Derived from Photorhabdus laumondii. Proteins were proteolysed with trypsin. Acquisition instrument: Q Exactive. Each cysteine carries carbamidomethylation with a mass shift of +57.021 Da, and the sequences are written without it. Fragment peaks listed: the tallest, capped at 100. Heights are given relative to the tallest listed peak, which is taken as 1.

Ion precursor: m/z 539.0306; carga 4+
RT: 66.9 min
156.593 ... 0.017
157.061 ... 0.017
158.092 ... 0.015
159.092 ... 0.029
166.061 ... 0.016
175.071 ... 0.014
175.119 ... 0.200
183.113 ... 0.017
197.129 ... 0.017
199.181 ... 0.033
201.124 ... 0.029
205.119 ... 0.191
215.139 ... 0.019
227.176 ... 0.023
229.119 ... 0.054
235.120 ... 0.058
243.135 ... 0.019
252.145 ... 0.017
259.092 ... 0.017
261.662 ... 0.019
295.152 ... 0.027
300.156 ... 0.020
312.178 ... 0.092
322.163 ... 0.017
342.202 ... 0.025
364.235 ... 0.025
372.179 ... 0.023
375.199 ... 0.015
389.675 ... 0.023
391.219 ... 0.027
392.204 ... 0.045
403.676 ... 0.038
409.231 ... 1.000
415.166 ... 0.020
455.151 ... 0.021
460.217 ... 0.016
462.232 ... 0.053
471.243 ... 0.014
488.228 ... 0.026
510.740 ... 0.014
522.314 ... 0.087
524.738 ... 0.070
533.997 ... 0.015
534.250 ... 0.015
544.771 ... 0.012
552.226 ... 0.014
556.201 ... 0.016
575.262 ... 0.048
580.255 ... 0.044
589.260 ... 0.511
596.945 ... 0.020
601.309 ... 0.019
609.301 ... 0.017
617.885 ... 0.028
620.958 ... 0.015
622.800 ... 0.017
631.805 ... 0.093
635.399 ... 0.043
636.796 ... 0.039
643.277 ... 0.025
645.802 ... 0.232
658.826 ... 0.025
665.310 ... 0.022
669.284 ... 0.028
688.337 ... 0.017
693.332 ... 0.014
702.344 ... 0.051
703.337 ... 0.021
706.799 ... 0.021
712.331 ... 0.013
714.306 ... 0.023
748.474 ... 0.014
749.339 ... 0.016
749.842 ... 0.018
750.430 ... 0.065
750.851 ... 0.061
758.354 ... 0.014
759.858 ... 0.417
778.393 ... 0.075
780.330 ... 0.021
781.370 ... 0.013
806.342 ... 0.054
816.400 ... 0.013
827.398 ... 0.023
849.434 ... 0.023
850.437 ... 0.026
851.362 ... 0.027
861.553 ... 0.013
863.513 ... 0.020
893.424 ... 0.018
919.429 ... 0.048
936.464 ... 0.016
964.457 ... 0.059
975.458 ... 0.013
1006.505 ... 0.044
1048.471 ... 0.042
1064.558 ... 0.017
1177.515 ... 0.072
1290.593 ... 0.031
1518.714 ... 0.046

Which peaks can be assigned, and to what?
175.119	y1 +R
312.178	y2 +H
156.593	y2²⁺
409.231	y3 +P
205.119	y3²⁺
522.314	y4 +L
261.662	y4²⁺
635.399	y5 +L
750.430	y6 +D
863.513	y7 +L
455.151	b4
556.201	b5 +T
669.284	b6 +L
806.342	b7 +H
403.676	b7²⁺
919.429	b8 +I
460.217	b8²⁺
1048.471	b9 +E
524.738	b9²⁺
1177.515	b10 +E
589.260	b10²⁺
1290.593	b11 +I
645.802	b11²⁺
702.344	b12²⁺ +L
1518.714	b13 +D
759.858	b13²⁺
816.400	b14²⁺ +L
158.092	y1-NH3
295.152	y2-NH3
391.219	y3-H2O
392.204	y3-NH3
580.255	b10-H2O²⁺
636.796	b11-H2O²⁺
750.851	b13-H2O²⁺
175.071	a2
197.129	int(TL-H2O)
199.181	int(IL-CO)
201.124	int(LD-CO)
215.139	int(TL)
227.176	int(IL)
229.119	int(LD)
235.120	int(PH)
243.135	int(IE)
259.092	int(EE)
342.202	int(ILD)
364.235	int(LHI)
372.179	int(IEE)
471.243	int(EILD)

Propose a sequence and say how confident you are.
1. SDN(+0.98)HTLHIEEILDLLPHR	95%

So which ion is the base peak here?
m/z 409.231 corresponds to y3, i.e. the last 3 residues (PHR), charge 1+.